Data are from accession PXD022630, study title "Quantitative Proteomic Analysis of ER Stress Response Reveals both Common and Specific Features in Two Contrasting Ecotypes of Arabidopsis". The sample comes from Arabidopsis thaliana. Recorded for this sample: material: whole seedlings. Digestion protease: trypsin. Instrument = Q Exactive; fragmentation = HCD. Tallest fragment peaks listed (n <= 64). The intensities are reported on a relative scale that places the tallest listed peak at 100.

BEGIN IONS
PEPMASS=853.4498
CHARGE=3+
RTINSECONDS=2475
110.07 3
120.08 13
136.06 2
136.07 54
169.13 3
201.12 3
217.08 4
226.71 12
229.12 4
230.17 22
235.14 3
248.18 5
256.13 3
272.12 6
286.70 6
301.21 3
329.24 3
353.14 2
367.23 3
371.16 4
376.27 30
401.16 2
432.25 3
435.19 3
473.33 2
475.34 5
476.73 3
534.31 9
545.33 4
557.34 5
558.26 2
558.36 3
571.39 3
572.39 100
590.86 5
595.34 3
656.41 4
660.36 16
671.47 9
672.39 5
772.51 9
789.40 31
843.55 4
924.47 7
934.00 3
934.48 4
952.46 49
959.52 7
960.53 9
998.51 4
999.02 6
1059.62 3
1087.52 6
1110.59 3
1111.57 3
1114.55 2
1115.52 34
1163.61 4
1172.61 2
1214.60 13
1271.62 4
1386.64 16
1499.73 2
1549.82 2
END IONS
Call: [TMT6plex]-AMLDEYYVGDIDTATVPVK[TMT6plex]
Posterior probability: 99%
Modified residues: a TMT 6/10/11-plex tag on the N-terminus and a TMT 6/10/11-plex tag on K19; Molecular formula: C110[13C]8H186N22[15N]2O36S; Explained intensity: 77%; Backbone bonds with an ion: 17 of 18; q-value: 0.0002; Source protein: Cytochrome B5 isoform D (CYTB5-D, Q9ZWT2); Location: 70-88; Precursor neutral mass: 2557.328 Da; Order not fixed by the main ion series: D12-T13
Peak annotations: y1 at 376.27 | y2 at 475.34 | y3 at 572.39 | y3^2+ at 286.70 | y4 at 671.47 | y5 at 772.51 | y6 at 843.55 | y8 at 1059.62 | b1 at 301.21 | b2 at 432.25 | b3 at 545.33 | b4 at 660.36 | b5 at 789.40 | b6 at 952.46 | b7 at 1115.52 | b8 at 1214.60 | b9 at 1271.62 | b10 at 1386.64 | b11 at 1499.73 | y16-H2O^2+ at 998.51 | a6 at 924.47 | a7 at 1087.52 | int(TV) at 201.12 | int(DT) at 217.08 | int(LD) at 229.12 | int(VGD) at 272.12 | int(GDID) at 401.16 | int(YVGD) at 435.19 | Y immonium at 136.07 | whole tag at 230.17 | y16-H2O^2+ iso1 at 999.02